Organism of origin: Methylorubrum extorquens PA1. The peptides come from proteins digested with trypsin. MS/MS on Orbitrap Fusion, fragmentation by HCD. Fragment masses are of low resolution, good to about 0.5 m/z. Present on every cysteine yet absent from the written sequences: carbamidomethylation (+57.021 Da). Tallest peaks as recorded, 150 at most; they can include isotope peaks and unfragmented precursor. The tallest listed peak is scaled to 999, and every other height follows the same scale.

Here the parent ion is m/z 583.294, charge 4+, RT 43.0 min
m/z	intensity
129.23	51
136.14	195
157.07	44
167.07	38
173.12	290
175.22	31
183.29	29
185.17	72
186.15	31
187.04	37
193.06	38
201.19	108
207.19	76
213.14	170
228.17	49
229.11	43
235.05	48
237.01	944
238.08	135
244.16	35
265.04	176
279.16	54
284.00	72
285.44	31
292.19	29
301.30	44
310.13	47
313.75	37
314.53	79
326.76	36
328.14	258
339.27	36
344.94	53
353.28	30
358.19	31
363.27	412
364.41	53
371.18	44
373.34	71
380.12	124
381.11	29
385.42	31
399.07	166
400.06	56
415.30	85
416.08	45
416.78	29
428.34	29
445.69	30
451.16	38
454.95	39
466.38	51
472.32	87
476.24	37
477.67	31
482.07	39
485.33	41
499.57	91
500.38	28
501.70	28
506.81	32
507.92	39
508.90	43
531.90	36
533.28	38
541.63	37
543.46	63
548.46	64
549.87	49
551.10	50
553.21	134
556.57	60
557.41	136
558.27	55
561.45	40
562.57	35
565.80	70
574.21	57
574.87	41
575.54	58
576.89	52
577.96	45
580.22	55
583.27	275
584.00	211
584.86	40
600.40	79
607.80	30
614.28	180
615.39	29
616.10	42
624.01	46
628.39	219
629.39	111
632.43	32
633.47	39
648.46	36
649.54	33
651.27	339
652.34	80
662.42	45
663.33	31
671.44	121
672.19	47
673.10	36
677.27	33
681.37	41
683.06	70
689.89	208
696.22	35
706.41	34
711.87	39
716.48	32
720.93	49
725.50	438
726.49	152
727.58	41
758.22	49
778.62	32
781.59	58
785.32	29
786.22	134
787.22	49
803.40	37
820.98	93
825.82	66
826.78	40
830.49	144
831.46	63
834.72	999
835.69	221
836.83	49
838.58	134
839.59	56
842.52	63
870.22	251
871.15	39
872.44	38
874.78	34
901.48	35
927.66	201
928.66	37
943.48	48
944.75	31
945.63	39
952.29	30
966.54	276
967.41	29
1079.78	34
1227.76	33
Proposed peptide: TYDPDAPGGRPLHDLPPERQV (0.99)
Formula: C102H156N30O33; Calculated mass: 2329.1451 Da; Share of listed intensity explained: 37%; Bonds covered: 9 of 20; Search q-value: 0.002; Protein match: DUF3618 domain-containing protein (BK022_06145, A0A1S1PBI9); Protein's organism: Methylorubrum extorquens
Fragment assignments:
y15(2+) 834.72
a2 237.01
y6 725.50
y6(2+) 363.27
y11(2+) or y18(3+) 651.27
y16(2+) 870.22
y5 628.39
y17(2+) 927.66
immonium Y 136.14
b2 265.04
y6+i 726.49
y7 838.58
y14(2+) 786.22
b3 380.12
y5+i 629.39
y7+i 839.59
b3+i 381.11